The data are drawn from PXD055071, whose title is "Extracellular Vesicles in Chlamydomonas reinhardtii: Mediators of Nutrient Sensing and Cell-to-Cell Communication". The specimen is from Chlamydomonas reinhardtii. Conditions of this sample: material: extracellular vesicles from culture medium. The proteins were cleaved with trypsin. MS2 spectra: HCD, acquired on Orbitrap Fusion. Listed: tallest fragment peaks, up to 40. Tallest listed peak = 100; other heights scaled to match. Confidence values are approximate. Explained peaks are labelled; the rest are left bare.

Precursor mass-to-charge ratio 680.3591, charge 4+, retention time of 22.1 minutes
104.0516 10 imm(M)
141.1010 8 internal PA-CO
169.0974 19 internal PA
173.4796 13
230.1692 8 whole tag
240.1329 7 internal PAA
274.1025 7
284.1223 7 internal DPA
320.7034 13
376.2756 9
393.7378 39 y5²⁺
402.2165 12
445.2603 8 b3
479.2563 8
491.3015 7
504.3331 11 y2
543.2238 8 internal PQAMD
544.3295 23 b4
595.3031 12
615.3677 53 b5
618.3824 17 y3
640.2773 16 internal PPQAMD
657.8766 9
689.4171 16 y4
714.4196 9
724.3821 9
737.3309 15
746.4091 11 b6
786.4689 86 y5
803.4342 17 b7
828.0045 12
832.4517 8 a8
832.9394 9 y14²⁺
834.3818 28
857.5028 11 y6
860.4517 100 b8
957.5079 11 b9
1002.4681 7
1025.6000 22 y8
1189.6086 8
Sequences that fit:
1) [+229.1629]-GSAVAMGGPPPPQAMDPAAPANK[+229.1629]Q [99%]
Elemental formula: C112[13C]8H194N30[15N]2O35S2; Matched intensity: 75%; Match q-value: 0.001; Residues whose order the peaks leave open: G1-A3, P11-D16, P17-A18, K23-Q24